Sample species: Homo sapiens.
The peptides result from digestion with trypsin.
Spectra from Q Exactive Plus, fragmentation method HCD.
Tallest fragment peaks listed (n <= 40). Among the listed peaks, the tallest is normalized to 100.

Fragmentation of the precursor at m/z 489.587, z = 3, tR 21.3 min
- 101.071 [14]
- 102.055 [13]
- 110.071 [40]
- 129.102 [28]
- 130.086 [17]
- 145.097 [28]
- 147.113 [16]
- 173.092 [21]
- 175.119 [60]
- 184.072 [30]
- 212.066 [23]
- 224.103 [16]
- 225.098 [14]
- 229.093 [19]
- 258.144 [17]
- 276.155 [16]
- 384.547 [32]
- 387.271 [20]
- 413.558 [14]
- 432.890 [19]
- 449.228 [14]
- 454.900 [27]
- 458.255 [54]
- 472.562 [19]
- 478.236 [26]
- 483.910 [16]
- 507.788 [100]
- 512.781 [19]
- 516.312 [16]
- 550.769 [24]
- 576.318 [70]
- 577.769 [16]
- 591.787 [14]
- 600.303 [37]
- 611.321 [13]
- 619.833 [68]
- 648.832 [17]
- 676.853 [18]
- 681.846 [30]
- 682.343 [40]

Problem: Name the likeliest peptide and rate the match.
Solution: NNSHVNREEVIR, secure, 99%

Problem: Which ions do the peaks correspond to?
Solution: 507.788 y8^2 | 576.318 y9^2 | 619.833 y10^2 | 175.119 y1 | 458.255 y7^2 | 110.071 Imm-H | 384.547 y9^3 | 212.066 b2-17 | 387.271 y3 | 229.093 b2 | 676.853 y11^2 | 483.910 prec-17^3 | 516.312 y4 | 413.558 y10^3 | 225.098 internal-SH | 611.321 y10-17^2 | 102.055 Imm-E